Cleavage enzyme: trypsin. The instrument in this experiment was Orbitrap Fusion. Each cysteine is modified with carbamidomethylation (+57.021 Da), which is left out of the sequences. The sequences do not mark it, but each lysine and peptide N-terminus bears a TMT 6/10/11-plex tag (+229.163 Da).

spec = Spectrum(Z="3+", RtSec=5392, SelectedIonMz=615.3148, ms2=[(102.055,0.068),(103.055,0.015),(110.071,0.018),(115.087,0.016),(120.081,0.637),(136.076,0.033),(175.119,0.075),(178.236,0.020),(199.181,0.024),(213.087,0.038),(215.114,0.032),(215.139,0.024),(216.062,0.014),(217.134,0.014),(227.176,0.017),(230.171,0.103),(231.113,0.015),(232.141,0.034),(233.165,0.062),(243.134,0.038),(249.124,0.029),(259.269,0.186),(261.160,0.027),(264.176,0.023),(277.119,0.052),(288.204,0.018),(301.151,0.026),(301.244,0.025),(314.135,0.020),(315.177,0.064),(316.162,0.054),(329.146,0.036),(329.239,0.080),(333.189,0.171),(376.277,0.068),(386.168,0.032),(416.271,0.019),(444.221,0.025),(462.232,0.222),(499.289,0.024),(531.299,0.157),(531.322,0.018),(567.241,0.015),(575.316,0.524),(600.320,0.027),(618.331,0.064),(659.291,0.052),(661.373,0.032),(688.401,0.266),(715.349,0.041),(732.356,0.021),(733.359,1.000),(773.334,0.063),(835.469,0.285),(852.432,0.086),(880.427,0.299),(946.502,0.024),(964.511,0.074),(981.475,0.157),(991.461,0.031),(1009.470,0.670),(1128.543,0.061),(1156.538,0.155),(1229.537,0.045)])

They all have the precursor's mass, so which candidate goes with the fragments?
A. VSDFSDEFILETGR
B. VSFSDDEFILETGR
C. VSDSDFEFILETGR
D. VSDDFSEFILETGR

C
For the b and y ions, the match counts are 14 for A, 13 for B, 16 for C and 14 for D.

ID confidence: confident, 99%
Identified fragments: b5 = 733.359 | b7 = 1009.470 | imm(F) = 120.081 | y5 = 575.316 | b6 = 880.427 | y7 = 835.469 | y6 = 688.401 | y4 = 462.232 | y3 = 333.189 | b3 = 531.299 | a7 = 981.475 | b8 = 1156.538 | tag ion = 230.171 | a6 = 852.432 | b1 = 329.239 | y1 = 175.119 | y8 = 964.511 | imm(E) = 102.055 | b4 = 618.331 | y3-H2O = 315.177 | internal FI-CO = 233.165 | a8 = 1128.543 | y3-NH3 = 316.162 | internal FE = 277.119 | b5-H2O = 715.349 | internal LE = 243.134 | y2 = 232.141 | y2-NH3 = 215.114 | b7-H2O = 991.461 | internal FE-CO = 249.124 | internal FI = 261.160 | b4-H2O = 600.320 | a1 = 301.244 | y4-H2O = 444.221 | internal IL-CO = 199.181 | y8-H2O = 946.502 | internal LE-CO = 215.139 | b2 = 416.271 | internal IL = 227.176